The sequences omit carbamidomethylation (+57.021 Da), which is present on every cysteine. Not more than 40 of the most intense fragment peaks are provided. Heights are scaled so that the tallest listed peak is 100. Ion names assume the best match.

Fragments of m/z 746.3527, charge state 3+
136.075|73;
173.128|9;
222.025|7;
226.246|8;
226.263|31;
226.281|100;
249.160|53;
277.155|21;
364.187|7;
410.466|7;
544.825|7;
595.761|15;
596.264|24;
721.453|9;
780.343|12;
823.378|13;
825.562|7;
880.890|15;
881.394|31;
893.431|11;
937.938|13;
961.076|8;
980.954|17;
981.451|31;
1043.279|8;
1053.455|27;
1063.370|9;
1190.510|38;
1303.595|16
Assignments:
imm(Y) 136.075
a2 249.160
y9 1190.510
y15^2 13C 881.394
y17^2 13C 981.451
y8 1053.455
b2 277.155
y17^2 980.954
y10 1303.595
y15^2 880.890
y9^2 595.761
y14^2 823.378
y6 780.343
y7 893.431
b3 364.187
What it could be: {"LYSLDAGDVIHCLCFSPNR": "high, 99%"}
Modified residues: only the fixed ones
Molecular formula: C97H149N27O30S2
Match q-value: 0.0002
Protein: Small ribosomal subunit protein RACK1 (GBLP, P25387)
Taxon: Chlamydomonas reinhardtii
Stretches of unproven order: L1-Y2, A6-V9, C14-R19

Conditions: Organisms in this study: Synechocystis sp. PCC 6803 and Chlamydomonas reinhardtii. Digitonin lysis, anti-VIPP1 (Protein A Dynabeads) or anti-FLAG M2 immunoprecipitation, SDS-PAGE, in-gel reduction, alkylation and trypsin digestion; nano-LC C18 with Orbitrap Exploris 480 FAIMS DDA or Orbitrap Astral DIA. The sample: extract: co-immunoprecipitation eluate, in-gel trypsin digest. The protease used was trypsin. Fragmentation by HCD.